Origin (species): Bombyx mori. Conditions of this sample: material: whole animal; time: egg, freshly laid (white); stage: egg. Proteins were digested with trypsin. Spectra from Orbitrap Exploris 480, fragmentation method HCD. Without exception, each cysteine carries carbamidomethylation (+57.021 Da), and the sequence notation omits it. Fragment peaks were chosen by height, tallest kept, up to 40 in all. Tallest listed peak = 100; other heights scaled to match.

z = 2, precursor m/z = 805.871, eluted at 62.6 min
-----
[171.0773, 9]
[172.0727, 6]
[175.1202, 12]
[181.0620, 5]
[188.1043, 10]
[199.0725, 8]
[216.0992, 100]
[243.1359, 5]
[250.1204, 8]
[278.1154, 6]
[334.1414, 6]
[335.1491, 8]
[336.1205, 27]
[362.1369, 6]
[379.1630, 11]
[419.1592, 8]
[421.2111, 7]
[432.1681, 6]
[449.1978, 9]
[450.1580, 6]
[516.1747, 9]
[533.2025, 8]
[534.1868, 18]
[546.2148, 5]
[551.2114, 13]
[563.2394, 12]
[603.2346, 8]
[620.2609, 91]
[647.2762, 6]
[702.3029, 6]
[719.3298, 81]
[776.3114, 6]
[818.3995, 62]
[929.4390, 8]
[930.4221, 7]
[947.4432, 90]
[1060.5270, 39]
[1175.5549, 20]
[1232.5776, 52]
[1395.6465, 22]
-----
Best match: TNYGDIEVVGNNCR (0.99)
Modifications: only the fixed ones
Elemental formula: C65H103N21O25S
Calculated mass: 1609.7155 Da
Intensity explained: 95%
Neutral mass: 1609.727 Da
Labelled peaks:
175.1202,y1
335.1491,y2
449.1978,y3
563.2394,y4
620.2609,y5
719.3298,y6
818.3995,y7
947.4432,y8
1060.5270,y9
1175.5549,y10
1232.5776,y11
1395.6465,y12
216.0992,b2
379.1630,b3
551.2114,b5
432.1681,y3-NH3
546.2148,y4-NH3
603.2346,y5-NH3
702.3029,y6-NH3
929.4390,y8-H2O
930.4221,y8-NH3
199.0725,b2-NH3
362.1369,b3-NH3
419.1592,b4-NH3
533.2025,b5-H2O
534.1868,b5-NH3
647.2762,b6-NH3
776.3114,b7-NH3
188.1043,a2
172.0727,int(GN)
243.1359,int(IE)
250.1204,int(NY-CO)
278.1154,int(NY)
336.1205,int(YGD)